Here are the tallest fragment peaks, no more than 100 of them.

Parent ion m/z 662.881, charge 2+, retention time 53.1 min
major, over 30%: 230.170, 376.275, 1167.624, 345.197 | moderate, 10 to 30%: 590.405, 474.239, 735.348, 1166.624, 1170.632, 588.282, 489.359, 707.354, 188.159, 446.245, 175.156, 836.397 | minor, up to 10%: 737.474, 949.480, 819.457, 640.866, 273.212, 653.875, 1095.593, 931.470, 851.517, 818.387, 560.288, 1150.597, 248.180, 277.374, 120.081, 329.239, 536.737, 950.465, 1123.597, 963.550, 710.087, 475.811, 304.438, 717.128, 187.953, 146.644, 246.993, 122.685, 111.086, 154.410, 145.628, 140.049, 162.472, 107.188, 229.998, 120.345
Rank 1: [TMT6plex]-DENFTLK[TMT6plex], probability 0.99
PTMs: a TMT 6/10/11-plex tag on the N-terminus and a TMT 6/10/11-plex tag on K7
Explained intensity: 59%
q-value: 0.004
Taxon: Oryctolagus cuniculus
Precursor neutral mass: 1323.747 Da
Termini: one end was not made by the enzyme
Order not shown by the fragments: none
Fragment matches: imm. F at 120.081; whole tag at 230.170; b1 at 345.197; y1 at 376.275; a2 at 446.245; b2 at 474.239; y2 at 489.359; a3 at 560.288; b3 at 588.282; y3 at 590.405; precursor-H2O^2 at 653.875; a4 at 707.354; b4 at 735.348; y4 at 737.474; b5-H2O at 818.387; b5 at 836.397; y5 at 851.517; b6-H2O at 931.470; b6 at 949.480

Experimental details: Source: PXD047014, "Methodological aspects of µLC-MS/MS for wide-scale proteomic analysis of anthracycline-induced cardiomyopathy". The sample material stems from Oryctolagus cuniculus. Conditions of this sample: strain: New Zealand White; material: left ventricular myocardium; tmt channels: daunorubicin-treated and saline control, 3 animals each. Peptides were produced with trypsin as the protease. Acquisition details: instrument Q Exactive, fragmentation HCD.